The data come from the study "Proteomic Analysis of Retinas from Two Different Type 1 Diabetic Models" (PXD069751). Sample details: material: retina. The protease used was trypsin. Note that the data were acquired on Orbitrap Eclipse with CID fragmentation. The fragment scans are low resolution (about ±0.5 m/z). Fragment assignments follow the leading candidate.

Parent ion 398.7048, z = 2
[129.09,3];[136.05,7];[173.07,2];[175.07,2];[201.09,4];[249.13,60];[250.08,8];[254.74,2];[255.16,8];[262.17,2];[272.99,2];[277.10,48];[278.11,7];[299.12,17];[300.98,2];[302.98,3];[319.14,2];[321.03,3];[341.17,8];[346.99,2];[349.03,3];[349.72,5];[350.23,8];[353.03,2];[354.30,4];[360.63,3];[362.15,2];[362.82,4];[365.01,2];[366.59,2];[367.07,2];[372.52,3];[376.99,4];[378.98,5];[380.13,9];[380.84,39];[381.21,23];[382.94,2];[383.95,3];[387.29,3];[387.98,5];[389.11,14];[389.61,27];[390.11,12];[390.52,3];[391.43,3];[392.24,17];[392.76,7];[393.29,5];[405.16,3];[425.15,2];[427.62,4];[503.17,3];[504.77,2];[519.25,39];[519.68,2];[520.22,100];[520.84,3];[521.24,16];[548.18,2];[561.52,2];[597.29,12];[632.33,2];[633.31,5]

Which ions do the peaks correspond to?
ion	m/z
y2 +CK	250.08
y3 +A	321.03
y4 +A	392.24
y5 +Q	520.22
b2 +YI	277.10
b3 +Q	405.16
y1-H2O	129.09
y5-NH3	503.17
b6-H2O	632.33
a2	249.13
prec-H2O++	389.61

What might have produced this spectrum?
YIQAACK (98%)

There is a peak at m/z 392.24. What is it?
m/z 392.24 is labelled y4, which refers to the last 4 residues (AACK), charge 1+.

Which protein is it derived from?
Clathrin heavy chain 1 (Cltc, Q68FD5), residues 731 to 737; the same sequence is also encoded elsewhere (other genes: 1).

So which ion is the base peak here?
m/z 520.22: y5, the last 5 residues (QAACK), charge 1+.